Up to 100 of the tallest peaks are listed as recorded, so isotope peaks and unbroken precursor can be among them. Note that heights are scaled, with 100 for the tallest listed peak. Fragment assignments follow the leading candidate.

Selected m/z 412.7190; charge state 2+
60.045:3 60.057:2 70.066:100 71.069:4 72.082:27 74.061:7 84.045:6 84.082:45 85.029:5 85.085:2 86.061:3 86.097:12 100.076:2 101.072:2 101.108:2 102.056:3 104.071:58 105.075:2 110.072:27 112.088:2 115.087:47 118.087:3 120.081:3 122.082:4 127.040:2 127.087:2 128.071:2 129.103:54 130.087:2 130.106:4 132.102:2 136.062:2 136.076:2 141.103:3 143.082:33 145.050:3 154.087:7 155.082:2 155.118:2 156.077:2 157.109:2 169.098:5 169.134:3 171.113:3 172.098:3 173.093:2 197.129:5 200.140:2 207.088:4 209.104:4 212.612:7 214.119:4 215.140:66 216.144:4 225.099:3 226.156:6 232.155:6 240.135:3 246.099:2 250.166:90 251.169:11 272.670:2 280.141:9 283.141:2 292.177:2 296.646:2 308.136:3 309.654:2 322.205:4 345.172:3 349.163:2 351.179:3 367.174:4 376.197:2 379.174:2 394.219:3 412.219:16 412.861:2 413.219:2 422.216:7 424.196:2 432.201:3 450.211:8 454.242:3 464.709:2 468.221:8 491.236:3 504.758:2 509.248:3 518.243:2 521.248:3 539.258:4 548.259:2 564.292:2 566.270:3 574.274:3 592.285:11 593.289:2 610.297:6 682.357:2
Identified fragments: y1 118.087, y2 215.140, y7 682.357, b2 143.082, b3 214.119, b5 422.216, b6 509.248, b7 610.297, y1-H2O 100.076, y2-H2O 197.129, b6-H2O 491.236, b7-H2O 592.285, b7-H2O++ 296.646, b8-H2O++ 345.172, a2 115.087, a5 394.219, HS-H2O internal 207.088, AH internal 209.104, HS internal 225.099, AAH internal 280.141, AAAH internal 351.179, AAHS internal 367.174, imm(S) 60.045, imm(P) 70.066, imm(V) 72.082, imm(T) 74.061, imm(H) 110.072, imm(P) isotope 71.069, y2 isotope 216.144, b7-H2O isotope 593.289
Potential peptides:
#1 AAAAHSTPV	99%
PTMs: none; Formula: C35H57N11O12; Mass error: +5.6 ppm; Explained intensity: 46%; Protein's organism: Homo sapiens; Neutral mass: 823.423 Da; Order not fixed by the main ion series: A4-H5

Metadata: The sample analysed here came from Homo sapiens. Conditions of this sample: strain: HAP1; material: cultured cells; extract: HLA class I immunopeptides (W6/32 immunoprecipitation). No protease was added before measurement. For these measurements the instrument was Q Exactive HF and fragmentation was done by HCD.